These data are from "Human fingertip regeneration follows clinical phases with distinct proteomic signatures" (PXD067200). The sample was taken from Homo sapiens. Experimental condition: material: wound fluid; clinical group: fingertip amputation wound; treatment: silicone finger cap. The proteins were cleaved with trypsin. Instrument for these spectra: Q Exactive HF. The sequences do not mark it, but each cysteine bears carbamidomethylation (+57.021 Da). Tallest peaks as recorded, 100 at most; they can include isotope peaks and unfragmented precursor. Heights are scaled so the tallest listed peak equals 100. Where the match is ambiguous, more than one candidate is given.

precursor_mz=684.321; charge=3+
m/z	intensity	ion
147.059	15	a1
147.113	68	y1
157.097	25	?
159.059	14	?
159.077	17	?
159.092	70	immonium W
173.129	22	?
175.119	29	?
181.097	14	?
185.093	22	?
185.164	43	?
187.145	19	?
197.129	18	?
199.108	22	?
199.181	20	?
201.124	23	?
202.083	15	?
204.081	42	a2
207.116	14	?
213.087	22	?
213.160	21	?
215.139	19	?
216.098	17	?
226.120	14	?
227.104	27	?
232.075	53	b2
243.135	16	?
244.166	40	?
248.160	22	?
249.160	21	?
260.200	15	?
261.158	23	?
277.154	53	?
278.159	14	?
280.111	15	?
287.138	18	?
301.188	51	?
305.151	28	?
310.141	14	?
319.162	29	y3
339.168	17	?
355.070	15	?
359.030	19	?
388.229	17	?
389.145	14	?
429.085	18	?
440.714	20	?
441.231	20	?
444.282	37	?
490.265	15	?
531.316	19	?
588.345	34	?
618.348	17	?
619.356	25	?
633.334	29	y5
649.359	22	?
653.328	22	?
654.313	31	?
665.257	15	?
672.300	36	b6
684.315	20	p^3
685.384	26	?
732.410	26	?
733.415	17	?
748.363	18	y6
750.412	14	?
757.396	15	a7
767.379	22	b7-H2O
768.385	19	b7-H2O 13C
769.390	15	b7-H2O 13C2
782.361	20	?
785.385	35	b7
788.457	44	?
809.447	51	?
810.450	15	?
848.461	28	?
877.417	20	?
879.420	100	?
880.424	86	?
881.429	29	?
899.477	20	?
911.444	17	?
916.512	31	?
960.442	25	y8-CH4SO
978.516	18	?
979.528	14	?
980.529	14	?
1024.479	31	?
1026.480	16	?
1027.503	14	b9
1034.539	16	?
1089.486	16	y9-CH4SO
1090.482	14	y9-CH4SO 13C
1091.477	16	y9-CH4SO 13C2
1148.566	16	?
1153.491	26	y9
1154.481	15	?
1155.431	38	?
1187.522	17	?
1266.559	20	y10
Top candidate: (+43.01)-MGPTELLIEM(+15.99)EDWKGDK (0.85) or anything else (0.15)
Chemical formula: C88H139N21O31S2 | Intensity explained: 25% | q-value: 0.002 | From protein: Fibrinogen beta chain (FGB, P02675) | Position in protein: 335-351 | Taxon: Homo sapiens | Observed mass: 2049.941 Da